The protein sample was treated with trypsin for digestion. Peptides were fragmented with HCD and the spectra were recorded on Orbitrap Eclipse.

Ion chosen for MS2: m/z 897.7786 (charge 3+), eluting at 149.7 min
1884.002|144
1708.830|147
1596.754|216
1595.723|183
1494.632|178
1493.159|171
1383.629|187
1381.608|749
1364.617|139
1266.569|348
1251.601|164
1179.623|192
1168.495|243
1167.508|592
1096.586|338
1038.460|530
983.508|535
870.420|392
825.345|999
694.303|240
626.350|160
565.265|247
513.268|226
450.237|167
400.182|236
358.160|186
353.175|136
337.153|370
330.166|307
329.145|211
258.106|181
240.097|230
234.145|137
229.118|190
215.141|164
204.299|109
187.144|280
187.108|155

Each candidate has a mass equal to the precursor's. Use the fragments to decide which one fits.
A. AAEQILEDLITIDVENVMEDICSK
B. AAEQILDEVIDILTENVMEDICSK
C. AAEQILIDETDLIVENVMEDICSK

Option A.

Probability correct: 0.99
Identified fragments:
* 234.145 = y2
* 337.153 = y3
* 450.237 = y4
* 565.265 = y5
* 694.303 = y6
* 825.345 = y7
* 1038.460 = y9
* 1167.508 = y10
* 1266.569 = y11
* 1381.608 = y12
* 1595.723 = y14
* 1708.830 = y15
* 400.182 = b4
* 513.268 = b5
* 626.350 = b6
* 870.420 = b8
* 983.508 = b9
* 1096.586 = b10
* 1179.623 = b11-H2O
* 187.144 = internal IT-CO
* 215.141 = internal IT
* 229.118 = internal DL
* 240.097 = internal EQ-H2O
* 258.106 = internal EQ
* 329.145 = internal AEQ
* 330.166 = internal TID
* 358.160 = internal LED